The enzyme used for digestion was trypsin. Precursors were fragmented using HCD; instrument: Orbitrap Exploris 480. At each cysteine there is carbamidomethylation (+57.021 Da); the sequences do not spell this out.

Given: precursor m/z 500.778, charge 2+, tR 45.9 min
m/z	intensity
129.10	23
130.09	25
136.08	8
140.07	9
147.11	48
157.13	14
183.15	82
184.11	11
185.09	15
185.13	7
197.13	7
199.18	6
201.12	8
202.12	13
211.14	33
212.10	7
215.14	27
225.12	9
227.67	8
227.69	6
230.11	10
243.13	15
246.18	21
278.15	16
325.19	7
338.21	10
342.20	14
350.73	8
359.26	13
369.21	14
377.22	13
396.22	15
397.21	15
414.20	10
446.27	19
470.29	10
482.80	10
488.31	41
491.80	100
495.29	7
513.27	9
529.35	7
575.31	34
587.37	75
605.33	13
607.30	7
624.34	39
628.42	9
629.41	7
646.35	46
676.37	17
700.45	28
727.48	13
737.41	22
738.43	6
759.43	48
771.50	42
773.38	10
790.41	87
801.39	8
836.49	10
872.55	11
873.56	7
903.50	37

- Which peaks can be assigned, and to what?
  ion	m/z
y7	790.41
a2	183.15
y1	147.11
b6	624.34
y8	903.50
b2	211.14
y1-NH3	130.09
y1-H2O	129.10
y6	676.37
y2	278.15
b4	396.22
y3	377.22
y5	605.33
int. NALD	414.20
y7-NH3	773.38
b6-NH3	607.30
b3	325.19

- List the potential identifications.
  PLNALDVMK, 0.99

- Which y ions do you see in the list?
  y1, y2, y3, y5, y6, y7 and y8.

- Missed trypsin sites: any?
  The peptide contains none.

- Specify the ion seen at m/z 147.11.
  m/z 147.11 is y1: the last residue (K), charge 1+.